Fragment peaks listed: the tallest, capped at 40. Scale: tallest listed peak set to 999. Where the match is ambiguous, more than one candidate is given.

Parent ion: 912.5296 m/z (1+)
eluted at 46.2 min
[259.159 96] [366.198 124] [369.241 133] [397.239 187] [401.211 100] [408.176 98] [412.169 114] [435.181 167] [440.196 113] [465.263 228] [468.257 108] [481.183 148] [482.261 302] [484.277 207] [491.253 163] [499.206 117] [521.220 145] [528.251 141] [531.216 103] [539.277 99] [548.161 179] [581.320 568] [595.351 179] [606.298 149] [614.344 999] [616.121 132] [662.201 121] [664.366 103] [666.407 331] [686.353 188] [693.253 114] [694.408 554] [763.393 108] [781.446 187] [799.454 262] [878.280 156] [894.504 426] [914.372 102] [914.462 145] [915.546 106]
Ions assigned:
m/z 799.45: y8
m/z 482.26: b5
m/z 595.35: b6
m/z 694.41: b7
m/z 781.45: b8
m/z 397.24: internal-PSLV
m/z 484.28: internal-PSLVS
ID: IPSPSLVSL
Chance of being right: 99%
Mods: none
Molecular formula: C42H73N9O13
Monoisotopic mass: 911.5328 Da
Intensity explained: 23%
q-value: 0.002
Source protein: Protein ECT2 (ECT2, Q9H8V3)
Residues: 887-895
Species: Homo sapiens
Stretches of unproven order: P2-S5

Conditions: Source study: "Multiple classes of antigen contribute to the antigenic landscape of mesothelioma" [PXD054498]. Organism of origin: Homo sapiens. Sample details: material: pleural effusion cells; clinical group: epithelioid malignant pleural mesothelioma; extract: HLA class I peptides (W6/32 immunoprecipitation). The samples were not digested with a protease. Measurements were performed with Bruker Daltonics timsTOF series as the instrument.